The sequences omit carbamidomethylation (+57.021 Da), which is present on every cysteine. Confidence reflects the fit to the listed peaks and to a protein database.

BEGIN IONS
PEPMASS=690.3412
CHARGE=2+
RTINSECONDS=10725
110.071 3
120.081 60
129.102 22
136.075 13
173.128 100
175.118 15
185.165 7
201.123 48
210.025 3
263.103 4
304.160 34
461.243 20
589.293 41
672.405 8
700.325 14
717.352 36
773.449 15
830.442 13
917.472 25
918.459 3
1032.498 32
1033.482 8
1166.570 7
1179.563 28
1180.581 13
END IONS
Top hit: SLFDSIQGLDER
Confidence in the match: 99%
Modifications: none | Chemical formula: C59H94N16O22 | Calculated mass: 1378.6729 Da | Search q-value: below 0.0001 | Protein match: Glycosyl transferase, group 2 family protein (PP_1792, Q88LY4) | Taxon: Pseudomonas putida | Measured neutral mass: 1378.668 Da | Order not fixed by the main ion series: S1-L2, G8-D10
What each peak is: 120.081 -> Imm-F | 173.128 -> a2 | 175.118 -> y1 | 201.123 -> b2 | 263.103 -> int. FD | 304.160 -> y2 | 589.293 -> y5 | 700.325 -> y6-NH3 | 717.352 -> y6 | 830.442 -> y7 | 917.472 -> y8 | 1032.498 -> y9 | 1179.563 -> y10

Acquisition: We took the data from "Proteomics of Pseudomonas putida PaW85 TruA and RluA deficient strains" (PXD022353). The sample is from Pseudomonas putida KT2440. The sample: strain: PaW85 (KT2440 isogenic); material: whole cells; genotype: wild type; medium: M9 glucose + casamino acids; time: mid-log phase. The enzyme used for digestion was trypsin. Measurements were performed with LTQ Orbitrap XL as the instrument.